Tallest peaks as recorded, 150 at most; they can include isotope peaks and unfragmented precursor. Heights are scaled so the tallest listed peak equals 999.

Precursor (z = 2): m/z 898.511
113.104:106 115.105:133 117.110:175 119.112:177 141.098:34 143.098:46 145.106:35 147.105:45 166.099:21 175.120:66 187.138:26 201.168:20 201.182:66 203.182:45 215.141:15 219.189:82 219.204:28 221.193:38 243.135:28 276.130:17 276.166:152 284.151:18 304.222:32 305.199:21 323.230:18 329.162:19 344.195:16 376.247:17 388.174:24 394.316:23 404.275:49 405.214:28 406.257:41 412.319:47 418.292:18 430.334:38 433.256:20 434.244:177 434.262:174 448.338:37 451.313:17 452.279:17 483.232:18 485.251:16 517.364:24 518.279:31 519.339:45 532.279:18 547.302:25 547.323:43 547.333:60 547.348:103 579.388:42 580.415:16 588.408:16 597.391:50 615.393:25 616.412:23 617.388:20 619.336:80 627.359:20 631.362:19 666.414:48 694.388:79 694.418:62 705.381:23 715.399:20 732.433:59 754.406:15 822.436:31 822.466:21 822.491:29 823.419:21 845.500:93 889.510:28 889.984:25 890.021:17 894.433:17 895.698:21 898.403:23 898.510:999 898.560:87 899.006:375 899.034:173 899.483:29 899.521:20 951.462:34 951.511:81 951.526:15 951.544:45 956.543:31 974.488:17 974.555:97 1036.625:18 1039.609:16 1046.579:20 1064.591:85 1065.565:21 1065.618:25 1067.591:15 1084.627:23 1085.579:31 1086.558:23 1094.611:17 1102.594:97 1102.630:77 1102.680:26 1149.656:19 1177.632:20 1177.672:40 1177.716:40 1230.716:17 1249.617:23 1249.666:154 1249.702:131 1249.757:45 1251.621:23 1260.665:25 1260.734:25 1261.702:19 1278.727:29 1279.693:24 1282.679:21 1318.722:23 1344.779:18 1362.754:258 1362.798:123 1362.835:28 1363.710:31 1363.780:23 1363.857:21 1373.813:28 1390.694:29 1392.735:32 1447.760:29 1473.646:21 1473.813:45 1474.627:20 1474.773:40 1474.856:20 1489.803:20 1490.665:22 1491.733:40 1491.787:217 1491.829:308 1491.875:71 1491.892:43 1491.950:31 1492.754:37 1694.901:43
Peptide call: [iTRAQ8plex]-ELFQELLTLETR
Match confidence: 99%
Calculated monoisotopic mass: 1795.0034 Da; Matched intensity: 48%; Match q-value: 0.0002; From protein: DIRAS family GTPase 1 (DIRAS1, A0ABI7Y7Y1); Location: 159-170
Fragment annotation: 113.104 (tag reporter), 115.105 (tag reporter), 117.110 (tag reporter), 119.112 (tag reporter), 175.120 (y1+), 276.166 (y2+), 405.214 (y3+), 406.257 (a1+), 434.262 (b1+), 519.339 (a2+), 547.333 (b2+), 619.336 (y5+), 666.414 (a3+), 694.418 (b3+), 715.399 (y6-NH3+), 732.433 (y6+), 822.466 (b4+), 845.500 (y7+), 889.510 (p-H2O++), 889.984 (p-NH3++), 898.510 (p++), 899.006 (p++ M+1), 951.511 (b5+), 956.543 (y8-H2O+), 974.555 (y8+), 1046.579 (b6-H2O+), 1064.591 (b6+), 1085.579 (y9-NH3+), 1102.594 (y9+), 1177.672 (b7+), 1249.666 (y10+), 1260.734 (b8-H2O+), 1261.702 (b8-NH3+), 1278.727 (b8+), 1362.754 (y11+), 1373.813 (b9-H2O+)

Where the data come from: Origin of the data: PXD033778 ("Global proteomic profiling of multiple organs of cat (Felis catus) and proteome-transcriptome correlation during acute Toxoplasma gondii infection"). Sample: Felis catus. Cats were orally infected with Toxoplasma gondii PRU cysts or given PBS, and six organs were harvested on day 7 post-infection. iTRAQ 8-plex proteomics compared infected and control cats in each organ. Conditions of this sample: time: 7 days post-infection. Proteins were cut into peptides with trypsin. Recorded on TripleTOF 5600.